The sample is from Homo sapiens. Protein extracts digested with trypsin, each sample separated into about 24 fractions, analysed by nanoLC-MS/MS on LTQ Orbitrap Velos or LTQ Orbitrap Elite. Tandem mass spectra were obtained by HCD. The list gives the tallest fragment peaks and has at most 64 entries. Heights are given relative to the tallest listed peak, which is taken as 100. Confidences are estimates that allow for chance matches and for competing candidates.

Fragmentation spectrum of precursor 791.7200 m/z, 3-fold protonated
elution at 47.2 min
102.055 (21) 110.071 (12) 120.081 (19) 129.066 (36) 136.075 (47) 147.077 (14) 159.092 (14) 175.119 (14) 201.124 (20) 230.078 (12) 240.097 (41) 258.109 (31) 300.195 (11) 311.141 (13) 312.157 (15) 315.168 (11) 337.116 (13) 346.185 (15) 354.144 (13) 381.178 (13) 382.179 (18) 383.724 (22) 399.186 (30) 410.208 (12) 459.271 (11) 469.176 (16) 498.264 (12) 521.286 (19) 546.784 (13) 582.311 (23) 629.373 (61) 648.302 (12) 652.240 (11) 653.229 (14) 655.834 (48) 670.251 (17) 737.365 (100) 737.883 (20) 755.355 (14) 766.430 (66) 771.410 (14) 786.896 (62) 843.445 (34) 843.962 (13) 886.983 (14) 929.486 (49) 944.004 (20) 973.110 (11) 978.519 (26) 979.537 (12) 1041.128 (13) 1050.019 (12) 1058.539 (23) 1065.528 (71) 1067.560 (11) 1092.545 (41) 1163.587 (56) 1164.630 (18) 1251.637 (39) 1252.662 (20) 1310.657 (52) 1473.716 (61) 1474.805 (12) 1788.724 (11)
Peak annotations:
| m/z | ion |
|---|---|
| 175.119 | y(1) +R |
| 346.185 | y(3) +GN |
| 459.271 | y(4) +L |
| 629.373 | y(6) +GL |
| 766.430 | y(7) +H |
| 383.724 | y(7)++ |
| 929.486 | y(8) +Y |
| 1092.545 | y(9) +Y |
| 546.784 | y(9)++ |
| 1163.587 | y(10) +A |
| 582.311 | y(10)++ |
| 1310.657 | y(11) +F |
| 655.834 | y(11)++ |
| 1473.716 | y(12) +Y |
| 737.365 | y(12)++ |
| 786.896 | y(13)++ +V |
| 843.445 | y(14)++ +L |
| 258.109 | b(2) +EQ |
| 1050.019 | y(18)-NH3++ |
| 240.097 | b(2)-H2O |
| 354.144 | b(3)-H2O |
| 469.176 | b(4)-H2O |
| 670.251 | b(6)-H2O |
| 102.055 | a(1) |
| 201.124 | internal SL |
| 230.078 | internal ND |
| 311.141 | internal YF |
| 315.168 | internal NSL |
| 410.208 | internal VYF |
| 110.071 | imm(H) |
| 120.081 | imm(F) |
| 136.075 | imm(Y) |
What it could be:
#1 EQNDNSLVYFAYYHGLLGNR, probability 0.90
Modifications: none; Calculated monoisotopic mass: 2372.1186 Da; Precursor error: +8.3 ppm; Explained intensity: 63%; Bond coverage: 13 of 19; Organism: Homo sapiens; Neutral mass: 2372.138 Da